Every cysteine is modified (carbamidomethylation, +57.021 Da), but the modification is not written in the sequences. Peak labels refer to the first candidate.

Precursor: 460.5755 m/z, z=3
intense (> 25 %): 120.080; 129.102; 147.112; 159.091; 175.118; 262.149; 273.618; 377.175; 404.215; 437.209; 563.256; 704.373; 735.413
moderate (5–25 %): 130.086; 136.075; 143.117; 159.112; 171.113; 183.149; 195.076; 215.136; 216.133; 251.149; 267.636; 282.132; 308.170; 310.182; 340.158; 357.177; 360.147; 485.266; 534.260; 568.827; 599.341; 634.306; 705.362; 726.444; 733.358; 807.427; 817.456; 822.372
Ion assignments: y1 +R at 175.118, y2 +S at 262.149, y3 +N[+0.9840] at 377.175, y4 +W at 563.256, y4 2+ at 282.132, y6 +GL at 733.358, b2 +LH at 251.149, b3 +G at 308.170, b4 +E at 437.209, b5 +P at 534.260, b5 2+ at 267.636, b7 +IG at 704.373, b8 +L at 817.456, y3-NH3 at 360.147, y4-NH3 2+ at 273.618, internal IG-CO at 143.117, internal IG at 171.113, Imm-W at 159.091
Top hit: LHGEPIGLWN[+0.9840]SR, 0.99
Elemental formula: C62H94N18O18 | Calculated mass: 1378.6993 Da | Explained intensity: 57% | Backbone bonds with an ion: 10 of 11 | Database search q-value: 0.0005 | Neutral mass: 1378.705 Da

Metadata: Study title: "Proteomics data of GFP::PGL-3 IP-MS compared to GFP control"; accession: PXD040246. Sample species: Caenorhabditis elegans. Sample conditions: material: embryos; treatment: heat stress (26 °C); extract: GFP-Trap immunoprecipitation. For digestion, trypsin was used. Instrument used: Orbitrap Exploris 480. Fragmentation used: HCD.